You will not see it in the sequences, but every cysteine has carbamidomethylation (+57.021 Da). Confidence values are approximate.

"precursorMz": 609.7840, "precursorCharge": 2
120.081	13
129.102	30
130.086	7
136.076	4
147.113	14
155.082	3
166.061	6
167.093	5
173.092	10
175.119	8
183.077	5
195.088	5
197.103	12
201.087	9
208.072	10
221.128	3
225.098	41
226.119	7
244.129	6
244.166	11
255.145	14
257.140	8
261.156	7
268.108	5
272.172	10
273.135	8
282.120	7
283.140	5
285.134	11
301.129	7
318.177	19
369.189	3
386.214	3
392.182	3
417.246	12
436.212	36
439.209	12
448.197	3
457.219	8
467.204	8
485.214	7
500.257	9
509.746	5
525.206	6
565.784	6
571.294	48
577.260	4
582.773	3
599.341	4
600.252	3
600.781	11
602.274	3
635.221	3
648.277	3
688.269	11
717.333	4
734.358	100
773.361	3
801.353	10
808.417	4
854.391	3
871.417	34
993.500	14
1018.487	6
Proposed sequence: EAFHYANNPR
Confidence: 99%
Modifications: none
Formula: C54H75N17O16
Monoisotopic mass: 1217.5578 Da
Mass error: -3.5 ppm
Explained intensity: 57%
Organism: Homo sapiens
Neutral mass: 1217.553 Da
Fragment annotation:
ion	m/z
y1	175.119
y2	272.172
y3	386.214
y4	500.257
y5	571.294
y6	734.358
y7	871.417
y7^2	436.212
y8	1018.487
y8^2	509.746
b2	201.087
b4	485.214
b5	648.277
y2-NH3	255.145
y3-NH3	369.189
y6-NH3	717.333
y7-NH3	854.391
b2-H2O	183.077
b4-H2O	467.204
a2	173.092
a4	457.219
precursor-H2O^2	600.781
FH-CO internal	257.140
HY-CO internal	273.135
FH internal	285.134
HY internal	301.129
FHY internal	448.197
Imm-F	120.081
Imm-Y	136.076

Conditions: Sample from Homo sapiens. Sample details: clinical group: histologically normal; time: fetal; material: gut; extract: basic reversed-phase peptide fractionation; method: basic reversed-phase fractionation, LTQ Orbitrap Elite; fraction: 18. MS2 fragmentation method: HCD.